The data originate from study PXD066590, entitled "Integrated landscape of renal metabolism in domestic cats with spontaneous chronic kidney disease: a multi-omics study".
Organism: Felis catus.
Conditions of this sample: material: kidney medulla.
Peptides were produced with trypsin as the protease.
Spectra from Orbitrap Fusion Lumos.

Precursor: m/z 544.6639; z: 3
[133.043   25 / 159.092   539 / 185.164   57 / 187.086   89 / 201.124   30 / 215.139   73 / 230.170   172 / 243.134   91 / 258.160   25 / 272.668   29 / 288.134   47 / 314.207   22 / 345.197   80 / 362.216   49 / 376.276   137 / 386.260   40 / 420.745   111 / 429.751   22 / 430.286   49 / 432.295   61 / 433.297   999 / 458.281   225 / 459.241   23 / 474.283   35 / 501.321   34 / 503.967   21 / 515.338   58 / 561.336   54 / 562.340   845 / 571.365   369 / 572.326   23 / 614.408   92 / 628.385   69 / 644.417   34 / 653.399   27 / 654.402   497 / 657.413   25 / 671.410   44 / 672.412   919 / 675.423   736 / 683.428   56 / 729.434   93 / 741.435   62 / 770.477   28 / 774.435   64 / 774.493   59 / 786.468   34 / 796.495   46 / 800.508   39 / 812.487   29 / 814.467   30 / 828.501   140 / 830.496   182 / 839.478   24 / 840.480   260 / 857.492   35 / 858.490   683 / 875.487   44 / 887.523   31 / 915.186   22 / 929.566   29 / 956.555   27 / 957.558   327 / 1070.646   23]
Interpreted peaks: 433.297 y2 | 672.412 b4 | 562.340 y3 | 675.423 y4 | 858.490 b5 | 159.092 imm. W | 654.402 b4-H2O | 571.365 b3 | 957.558 b6 | 840.480 b5-H2O | 458.281 b2 | 830.496 a5 | 230.170 tag ion | 376.276 y1 | 243.134 internal LE | 345.197 b1 | 215.139 internal LT | 774.493 y5 | 430.286 a2 | 288.134 internal TW | 644.417 a4 | 272.668 y3-H2O 2+ | 929.566 a6 | 657.413 y4-H2O | 1070.646 b7
Top hit: [+229.1629]-DLLTWVLEGK[+229.1629], probability 99%
Modified residues: a TMT 6/10/11-plex tag on the N-terminus and a TMT 6/10/11-plex tag on K10
Elemental formula: C71[13C]8H128N14[15N]2O20
Mass error: -0.1 ppm
Neutral mass: 1630.970 Da
Order taken from the database: none